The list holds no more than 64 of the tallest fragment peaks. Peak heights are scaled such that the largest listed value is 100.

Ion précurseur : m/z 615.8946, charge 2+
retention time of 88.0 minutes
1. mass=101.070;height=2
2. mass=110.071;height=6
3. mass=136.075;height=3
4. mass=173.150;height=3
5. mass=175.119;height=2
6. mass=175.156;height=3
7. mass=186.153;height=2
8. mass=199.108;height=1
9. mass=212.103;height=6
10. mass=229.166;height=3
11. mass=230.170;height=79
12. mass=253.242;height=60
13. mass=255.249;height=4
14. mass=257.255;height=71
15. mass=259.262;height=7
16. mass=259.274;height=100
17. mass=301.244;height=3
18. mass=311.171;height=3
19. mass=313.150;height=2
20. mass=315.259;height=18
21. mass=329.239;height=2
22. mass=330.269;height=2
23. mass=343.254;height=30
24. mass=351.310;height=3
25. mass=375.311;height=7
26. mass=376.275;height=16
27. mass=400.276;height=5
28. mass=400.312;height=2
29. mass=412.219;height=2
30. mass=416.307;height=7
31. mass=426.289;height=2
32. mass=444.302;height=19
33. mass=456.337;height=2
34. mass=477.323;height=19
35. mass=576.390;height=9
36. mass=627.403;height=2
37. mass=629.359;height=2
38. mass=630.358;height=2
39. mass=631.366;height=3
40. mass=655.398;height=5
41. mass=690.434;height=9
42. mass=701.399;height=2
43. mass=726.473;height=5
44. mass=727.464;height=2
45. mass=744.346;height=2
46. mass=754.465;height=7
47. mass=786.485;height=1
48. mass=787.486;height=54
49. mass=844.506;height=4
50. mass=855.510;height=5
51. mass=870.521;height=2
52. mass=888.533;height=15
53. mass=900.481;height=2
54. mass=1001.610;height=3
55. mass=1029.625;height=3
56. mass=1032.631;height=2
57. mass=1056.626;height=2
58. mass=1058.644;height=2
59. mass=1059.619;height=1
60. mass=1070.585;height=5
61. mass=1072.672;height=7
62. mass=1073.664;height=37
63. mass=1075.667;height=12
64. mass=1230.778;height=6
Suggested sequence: [TMT6plex]-LTPNVTK[TMT6plex]
Conf.: tentative, 50%
Alternative assignments: [TMT6plex]-ITPNVTK[TMT6plex] (tentative, 50%)
Annotation (first sequence):
mz,ion
230.170,cleaved tag
311.171,internal PNV
313.150,internal TPN
315.259,a1
343.254,b1
376.275,y1
412.219,internal TPNV
416.307,a2
426.289,b2-H2O
444.302,b2
477.323,y2
576.390,y3
627.403,a4
655.398,b4
690.434,y4
726.473,a5
754.465,b5
787.486,y5
855.510,b6
870.521,y6-H2O
888.533,y6
1230.778,parent

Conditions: The sample was taken from Mytilus galloprovincialis. Experimental condition: run type: fraction series; material: gills; mixed conditions: control, solvent control (acetone) and TDCPP 10 µg/L at 7 and 28 days; extract: high pH reversed-phase peptide fraction; fraction: fraction 7. Proteins were digested with trypsin. Analysis was carried out on LTQ Orbitrap Elite.